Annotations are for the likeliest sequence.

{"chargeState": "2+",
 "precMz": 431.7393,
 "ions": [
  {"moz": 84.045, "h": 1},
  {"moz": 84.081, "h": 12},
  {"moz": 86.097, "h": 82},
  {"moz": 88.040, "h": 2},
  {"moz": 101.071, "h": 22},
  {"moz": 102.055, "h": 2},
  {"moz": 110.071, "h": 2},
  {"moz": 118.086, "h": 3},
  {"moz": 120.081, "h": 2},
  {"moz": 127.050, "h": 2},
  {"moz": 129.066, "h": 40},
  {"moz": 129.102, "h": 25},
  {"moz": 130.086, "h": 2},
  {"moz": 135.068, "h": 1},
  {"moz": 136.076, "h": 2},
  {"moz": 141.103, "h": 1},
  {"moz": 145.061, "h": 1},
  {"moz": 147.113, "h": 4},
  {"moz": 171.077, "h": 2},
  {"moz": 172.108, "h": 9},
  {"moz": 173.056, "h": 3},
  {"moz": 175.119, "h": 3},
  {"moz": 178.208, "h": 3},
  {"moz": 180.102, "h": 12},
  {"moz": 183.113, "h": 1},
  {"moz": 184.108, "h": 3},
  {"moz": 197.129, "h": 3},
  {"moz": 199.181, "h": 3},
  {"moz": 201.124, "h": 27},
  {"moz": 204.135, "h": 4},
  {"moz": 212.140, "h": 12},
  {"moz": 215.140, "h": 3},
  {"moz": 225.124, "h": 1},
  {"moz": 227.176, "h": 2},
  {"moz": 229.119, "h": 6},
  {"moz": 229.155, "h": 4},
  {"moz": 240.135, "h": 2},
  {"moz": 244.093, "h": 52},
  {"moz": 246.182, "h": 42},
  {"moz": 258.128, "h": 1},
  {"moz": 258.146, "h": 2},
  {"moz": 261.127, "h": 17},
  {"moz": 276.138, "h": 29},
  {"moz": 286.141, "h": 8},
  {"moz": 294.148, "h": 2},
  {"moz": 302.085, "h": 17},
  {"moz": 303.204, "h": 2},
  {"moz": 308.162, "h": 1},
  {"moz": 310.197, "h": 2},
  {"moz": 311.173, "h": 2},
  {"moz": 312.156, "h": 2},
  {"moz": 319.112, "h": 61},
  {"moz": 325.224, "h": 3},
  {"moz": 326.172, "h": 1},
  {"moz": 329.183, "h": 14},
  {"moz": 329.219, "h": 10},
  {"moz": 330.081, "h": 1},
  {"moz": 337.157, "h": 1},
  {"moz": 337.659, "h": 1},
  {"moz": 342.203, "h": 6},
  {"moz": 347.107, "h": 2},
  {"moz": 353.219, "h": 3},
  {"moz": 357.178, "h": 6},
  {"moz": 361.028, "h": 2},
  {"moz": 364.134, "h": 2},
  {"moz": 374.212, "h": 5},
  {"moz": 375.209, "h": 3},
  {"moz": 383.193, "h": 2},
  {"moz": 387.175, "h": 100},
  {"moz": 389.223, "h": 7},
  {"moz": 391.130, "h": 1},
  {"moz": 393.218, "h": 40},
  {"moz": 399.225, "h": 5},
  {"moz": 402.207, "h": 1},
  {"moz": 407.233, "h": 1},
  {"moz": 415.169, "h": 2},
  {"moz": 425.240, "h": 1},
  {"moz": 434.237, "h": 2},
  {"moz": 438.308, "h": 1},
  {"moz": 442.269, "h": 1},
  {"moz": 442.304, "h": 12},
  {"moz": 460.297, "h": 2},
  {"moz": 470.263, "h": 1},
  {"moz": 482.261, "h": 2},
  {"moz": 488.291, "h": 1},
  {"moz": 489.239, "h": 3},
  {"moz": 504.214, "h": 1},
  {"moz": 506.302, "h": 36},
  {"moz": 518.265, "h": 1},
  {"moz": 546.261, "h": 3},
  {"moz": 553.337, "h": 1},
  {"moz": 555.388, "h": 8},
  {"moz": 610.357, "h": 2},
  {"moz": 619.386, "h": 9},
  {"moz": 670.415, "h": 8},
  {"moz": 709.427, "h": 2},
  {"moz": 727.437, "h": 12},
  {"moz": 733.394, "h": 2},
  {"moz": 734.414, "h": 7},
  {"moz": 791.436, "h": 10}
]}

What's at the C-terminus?
Valine [V].

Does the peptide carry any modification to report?
Yes, the following: oxidation on M6.

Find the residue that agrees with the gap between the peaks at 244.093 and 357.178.
The step is 113.085; leucine or isoleucine (L/I) has residue mass 113.084 and matches it.

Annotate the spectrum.
86.10: imm(L/I), 244.09: b3, 246.18: y2, 393.22: y3, 129.07: b2, 506.30: y4, 101.07: a2, 329.18: a4, 727.44: y7-CH4SO, 442.30: y4-CH4SO, 84.08: imm(K-NH3), 791.44: y7, 329.22: y3-CH4SO, 619.39: y5, 286.14: int(GDI), 555.39: y5-CH4SO, 670.42: y6-CH4SO, 389.22: int(IM(ox)K), 734.41: y6, 357.18: b4, 342.20: int(DII), 374.21: int(IIM(ox)), 399.23: int(GDII), 229.16: y2-NH3, 375.21: y3-H2O, 489.24: int(DIIM(ox)), 118.09: y1, 310.20: y5 2+, 88.04: imm(D), 470.26: b5, 488.29: y4-H2O, 442.27: a5

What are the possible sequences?
AGDIIM(ox)KV (confidence 0.99)

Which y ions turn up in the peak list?
y1, y2, y3, y4, y5, y6 and y7.

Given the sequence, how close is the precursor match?
The theoretical m/z is 431.7388, which gives an error of +1.2 ppm.

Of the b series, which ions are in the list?
b2, b3, b4 and b5.

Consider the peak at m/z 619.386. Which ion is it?
What appears at m/z 619.386 is y5, namely the last 5 residues (IIMKV), charge 1+.